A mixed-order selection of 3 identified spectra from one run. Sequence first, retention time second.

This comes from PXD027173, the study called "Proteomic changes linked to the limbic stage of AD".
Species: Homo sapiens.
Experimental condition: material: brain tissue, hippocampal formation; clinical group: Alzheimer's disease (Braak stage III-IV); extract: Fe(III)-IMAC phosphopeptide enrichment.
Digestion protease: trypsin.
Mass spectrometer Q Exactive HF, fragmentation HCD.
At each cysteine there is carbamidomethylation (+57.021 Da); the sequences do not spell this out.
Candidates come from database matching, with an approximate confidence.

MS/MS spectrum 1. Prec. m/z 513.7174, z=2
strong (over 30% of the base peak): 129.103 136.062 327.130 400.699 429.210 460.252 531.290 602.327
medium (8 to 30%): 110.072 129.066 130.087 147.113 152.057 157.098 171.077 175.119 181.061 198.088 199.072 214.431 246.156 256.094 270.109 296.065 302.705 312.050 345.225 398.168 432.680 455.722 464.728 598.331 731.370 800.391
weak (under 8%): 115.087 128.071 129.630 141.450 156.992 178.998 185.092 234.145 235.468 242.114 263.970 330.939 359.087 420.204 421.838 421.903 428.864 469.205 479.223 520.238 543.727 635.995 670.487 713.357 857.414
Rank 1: AGS[Phospho]EAADVAR
Probability: 0.99
Marked peaks:
m/z 602.327: y6
m/z 531.290: y5
m/z 400.699: y8-H3PO4++
m/z 429.210: y9-H3PO4++
m/z 460.252: y4
m/z 327.130: b4-H3PO4
m/z 345.225: y3
m/z 464.728: parent-H3PO4++
m/z 198.088: b3-H3PO4
m/z 175.119: y1
m/z 398.168: b5-H3PO4
m/z 246.156: y2
m/z 129.066: b2
m/z 731.370: y7
m/z 800.391: y8-H3PO4
m/z 296.065: b3
m/z 469.205: b6-H3PO4
m/z 713.357: y7-H2O
m/z 857.414: y9-H3PO4
tR = 28.1 min

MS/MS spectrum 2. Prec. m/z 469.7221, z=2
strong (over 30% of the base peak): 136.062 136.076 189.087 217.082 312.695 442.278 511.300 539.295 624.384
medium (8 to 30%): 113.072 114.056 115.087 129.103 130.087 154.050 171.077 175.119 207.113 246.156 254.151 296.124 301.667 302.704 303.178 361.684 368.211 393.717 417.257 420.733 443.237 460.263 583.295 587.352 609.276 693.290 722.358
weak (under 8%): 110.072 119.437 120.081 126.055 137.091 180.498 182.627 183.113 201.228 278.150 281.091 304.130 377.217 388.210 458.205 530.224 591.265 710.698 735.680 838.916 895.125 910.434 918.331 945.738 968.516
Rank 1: SELS[Phospho]PVAR
Probability: 0.99
Marked peaks:
m/z 624.384: y6-H3PO4
m/z 442.278: y4
m/z 217.082: b2
m/z 189.087: a2
m/z 511.300: y5-H3PO4
m/z 312.695: y6-H3PO4++
m/z 175.119: y1
m/z 609.276: y5
m/z 420.733: parent-H3PO4++
m/z 246.156: y2
m/z 361.684: y6++
m/z 693.290: b6
m/z 722.358: y6
m/z 281.091: LS[Phospho] internal
m/z 591.265: y5-H2O
m/z 377.217: y7-H3PO4++
tR = 45.4 min

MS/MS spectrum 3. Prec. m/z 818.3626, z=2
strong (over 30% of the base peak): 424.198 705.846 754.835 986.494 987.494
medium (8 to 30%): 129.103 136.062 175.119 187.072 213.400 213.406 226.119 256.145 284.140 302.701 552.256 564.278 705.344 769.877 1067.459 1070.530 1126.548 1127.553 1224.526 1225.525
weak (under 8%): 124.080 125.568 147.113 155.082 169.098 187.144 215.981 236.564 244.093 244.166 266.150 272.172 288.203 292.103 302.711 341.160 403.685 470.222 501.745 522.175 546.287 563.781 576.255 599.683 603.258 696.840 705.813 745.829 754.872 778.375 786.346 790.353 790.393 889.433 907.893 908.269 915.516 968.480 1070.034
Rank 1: GAPWGT[Phospho]PGASQEELR
Probability: 0.99
Marked peaks:
m/z 986.494: y9
m/z 552.256: b6-H3PO4
m/z 175.119: y1
m/z 1126.548: y11-H3PO4
m/z 705.344: y13-H3PO4++
m/z 1224.526: y11
m/z 226.119: b3
m/z 288.203: y2
m/z 705.813: y12++
m/z 968.480: y9-H2O
m/z 546.287: y4
m/z 563.781: y11-H3PO4++
m/z 889.433: y8
tR = 90.0 min